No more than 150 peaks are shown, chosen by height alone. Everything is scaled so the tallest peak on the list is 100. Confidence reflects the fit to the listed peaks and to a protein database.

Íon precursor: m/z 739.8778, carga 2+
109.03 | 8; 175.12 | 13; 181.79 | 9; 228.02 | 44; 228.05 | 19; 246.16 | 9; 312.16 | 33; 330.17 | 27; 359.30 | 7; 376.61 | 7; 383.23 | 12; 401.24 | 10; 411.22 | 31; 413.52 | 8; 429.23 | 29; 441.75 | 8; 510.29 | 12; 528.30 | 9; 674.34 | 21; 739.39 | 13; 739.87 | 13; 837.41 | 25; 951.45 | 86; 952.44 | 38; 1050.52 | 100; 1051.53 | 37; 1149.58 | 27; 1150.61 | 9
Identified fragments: 175.12 is y1 | 246.16 is y2 | 674.34 is y6 | 837.41 is y7 | 951.45 is y8 | 1050.52 is y9 | 1149.58 is y10 | 330.17 is b3 | 429.23 is b4 | 528.30 is b5 | 312.16 is b3-H2O | 411.22 is b4-H2O | 510.29 is b5-H2O | 401.24 is a4 | 1051.53 is y9 isotope
First choice: ESLVVNYEDLAAR [secure, 99%]
Mods: none
Elemental formula: C64H103N17O23
Error: -0.2 ppm
Bond coverage: 7 of 12
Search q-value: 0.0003
Protein: DNA replication licensing factor MCM2 (MCM2, P49736)
Residues the ladder does not order: E1-L3, E8-A11

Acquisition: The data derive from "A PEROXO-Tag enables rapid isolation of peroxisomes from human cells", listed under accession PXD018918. The sample originates from Homo sapiens. Recorded for this sample: strain: HEK293T; material: whole-cell lysate; extract: none (whole-cell digest); pool: Control-PEROXO and HA-PEROXO cells combined, high pH fractionated. The sample was digested using trypsin. Instrument: Q Exactive HF-X.